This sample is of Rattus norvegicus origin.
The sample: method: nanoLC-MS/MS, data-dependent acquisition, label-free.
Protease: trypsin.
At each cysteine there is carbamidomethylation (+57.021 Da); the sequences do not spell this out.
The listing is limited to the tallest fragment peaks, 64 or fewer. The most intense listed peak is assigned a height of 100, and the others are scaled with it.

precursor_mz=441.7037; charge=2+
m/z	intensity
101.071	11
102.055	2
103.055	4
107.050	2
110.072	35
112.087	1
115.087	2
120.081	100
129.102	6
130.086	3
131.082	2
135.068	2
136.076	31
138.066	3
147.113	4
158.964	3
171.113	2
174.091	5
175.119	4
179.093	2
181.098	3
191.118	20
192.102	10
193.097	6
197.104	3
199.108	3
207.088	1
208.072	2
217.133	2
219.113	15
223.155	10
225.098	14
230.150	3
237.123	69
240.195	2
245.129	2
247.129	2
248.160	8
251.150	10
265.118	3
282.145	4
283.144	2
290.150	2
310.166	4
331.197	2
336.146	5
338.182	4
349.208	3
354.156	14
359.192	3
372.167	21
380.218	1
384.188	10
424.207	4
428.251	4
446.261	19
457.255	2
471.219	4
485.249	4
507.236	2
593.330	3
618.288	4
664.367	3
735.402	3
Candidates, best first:
1) TYFSHID: 40%
2) something else: 60%
Neutral mass: 881.393 Da
Ion assignments: Imm-H = 110.072; Imm-F = 120.081; Imm-Y = 136.076; internal SH-CO = 197.104; internal SH-H2O = 207.088; internal HI-CO = 223.155; internal SH = 225.098; a(2) = 237.123; y(2) = 247.129; internal HI = 251.150; b(2) = 265.118; internal SHI = 338.182; internal FSH-H2O = 354.156; internal FSH = 372.167; y(3) = 384.188; y(4) = 471.219; internal FSHI = 485.249; y(5) = 618.288